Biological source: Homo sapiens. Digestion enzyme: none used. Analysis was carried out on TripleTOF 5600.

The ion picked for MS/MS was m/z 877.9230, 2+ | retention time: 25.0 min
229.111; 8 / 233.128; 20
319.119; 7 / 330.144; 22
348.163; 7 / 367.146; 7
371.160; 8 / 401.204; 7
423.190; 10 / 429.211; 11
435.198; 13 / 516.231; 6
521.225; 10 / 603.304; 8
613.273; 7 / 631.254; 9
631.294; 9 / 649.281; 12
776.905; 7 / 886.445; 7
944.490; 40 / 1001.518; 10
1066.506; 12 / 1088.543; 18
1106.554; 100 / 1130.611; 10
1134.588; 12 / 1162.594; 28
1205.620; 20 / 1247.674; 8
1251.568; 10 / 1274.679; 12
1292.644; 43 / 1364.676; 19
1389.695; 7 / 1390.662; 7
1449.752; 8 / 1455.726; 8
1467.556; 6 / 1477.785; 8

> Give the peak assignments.
330.144 [int(PYS-H2O)] | 348.163 [int(PYS)] | 435.198 [int(RDY)] | 603.304 [y11²⁺] | 631.254 [b6-H2O] | 649.281 [b6] | 776.905 [y14²⁺] | 1088.543 [b10] | 1106.554 [y10] | 1205.620 [y11] | 1251.568 [b11] | 1274.679 [y12-H2O] | 1292.644 [y12] | 1364.676 [b12] | 1449.752 [a13] | 1455.726 [y13] | 1477.785 [b13]

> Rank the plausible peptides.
{"SDPYSVPARDYLIDGS": "firm, 99%"}

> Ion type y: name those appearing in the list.
y10, y11, y12, y13 and y14.

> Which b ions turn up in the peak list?
b6, b10, b11, b12 and b13.